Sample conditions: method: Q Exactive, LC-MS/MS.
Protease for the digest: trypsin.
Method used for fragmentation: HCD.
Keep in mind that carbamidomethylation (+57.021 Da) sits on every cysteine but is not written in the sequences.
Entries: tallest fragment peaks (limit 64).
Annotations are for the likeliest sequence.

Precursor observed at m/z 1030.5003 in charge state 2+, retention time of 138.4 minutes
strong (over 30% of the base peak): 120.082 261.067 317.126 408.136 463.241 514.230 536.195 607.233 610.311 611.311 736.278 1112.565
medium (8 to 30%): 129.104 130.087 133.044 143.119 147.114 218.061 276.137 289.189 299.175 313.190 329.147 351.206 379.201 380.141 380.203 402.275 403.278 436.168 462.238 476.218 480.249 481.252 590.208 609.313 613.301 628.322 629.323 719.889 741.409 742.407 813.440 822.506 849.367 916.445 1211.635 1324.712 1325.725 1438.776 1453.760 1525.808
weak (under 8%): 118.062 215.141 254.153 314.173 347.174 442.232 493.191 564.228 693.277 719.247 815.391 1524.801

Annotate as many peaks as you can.
147.114 (y1); 514.230 (y4); 613.301 (y5); 815.391 (y7); 916.445 (y8); 1112.565 (y10); 1211.635 (y11); 1324.712 (y12); 1453.760 (y13); 1524.801 (y14); 261.067 (b2); 408.136 (b3); 536.195 (b4); 607.233 (b5); 736.278 (b6); 849.367 (b7); 129.104 (y1-H2O); 130.087 (y1-NH3); 590.208 (b5-NH3); 719.247 (b6-NH3); 380.141 (a3); 276.137 (internal FQ); 314.173 (internal AEI); 329.147 (internal QAE); 347.174 (internal FQA); 436.168 (internal CFQ); 442.232 (internal QAEI); 476.218 (internal FQAE); 120.082 (immonium F); 133.044 (immonium C(cam)); 1325.725 (y12+i); 1525.808 (y14+i)

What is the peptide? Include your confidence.
1. [+43.0058]-GCFQAEIVPVTTTVHDDK, 99%

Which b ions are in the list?
b2, b3, b4, b5, b6 and b7.

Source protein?
3-ketoacyl-CoA thiolase, peroxisomal (ACAA1, P09110), residues 217 to 234.

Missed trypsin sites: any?
None were missed.